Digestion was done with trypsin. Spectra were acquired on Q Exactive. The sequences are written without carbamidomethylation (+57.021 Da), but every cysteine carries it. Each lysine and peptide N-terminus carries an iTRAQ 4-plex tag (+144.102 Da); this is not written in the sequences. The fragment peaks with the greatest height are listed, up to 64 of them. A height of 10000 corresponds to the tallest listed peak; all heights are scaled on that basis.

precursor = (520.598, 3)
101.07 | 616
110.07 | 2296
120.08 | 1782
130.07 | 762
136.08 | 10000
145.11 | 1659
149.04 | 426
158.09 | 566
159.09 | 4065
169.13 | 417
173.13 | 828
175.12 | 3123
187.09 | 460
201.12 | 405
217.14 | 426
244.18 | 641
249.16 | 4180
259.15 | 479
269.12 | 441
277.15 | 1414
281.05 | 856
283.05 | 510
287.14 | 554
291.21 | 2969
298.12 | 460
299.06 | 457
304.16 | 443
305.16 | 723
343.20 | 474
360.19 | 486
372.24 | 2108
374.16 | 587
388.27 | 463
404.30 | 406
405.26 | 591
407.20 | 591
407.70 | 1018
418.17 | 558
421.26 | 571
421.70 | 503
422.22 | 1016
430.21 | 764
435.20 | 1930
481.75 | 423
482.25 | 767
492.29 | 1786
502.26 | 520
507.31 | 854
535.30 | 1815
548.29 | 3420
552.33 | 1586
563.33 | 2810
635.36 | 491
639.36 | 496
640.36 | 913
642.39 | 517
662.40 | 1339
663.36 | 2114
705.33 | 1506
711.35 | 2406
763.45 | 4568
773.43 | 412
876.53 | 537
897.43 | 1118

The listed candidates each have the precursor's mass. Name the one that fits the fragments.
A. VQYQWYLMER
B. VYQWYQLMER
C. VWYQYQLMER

Which one? A, VQYQWYLMER.

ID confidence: firm
Labelled peaks: imm. Q 101.07, imm. Y 136.08, cleaved tag 145.11, y1-NH3 158.09, imm. W 159.09, y1 175.12, b1 244.18, YL-CO internal 249.16, YL internal 277.15, y2-NH3 287.14, y2 304.16, b2 372.24, y3-NH3 418.17, y3 435.20, a3 507.31, b3 535.30, y4 548.29, a4 635.36, b4 663.36, y5 711.35, y6 897.43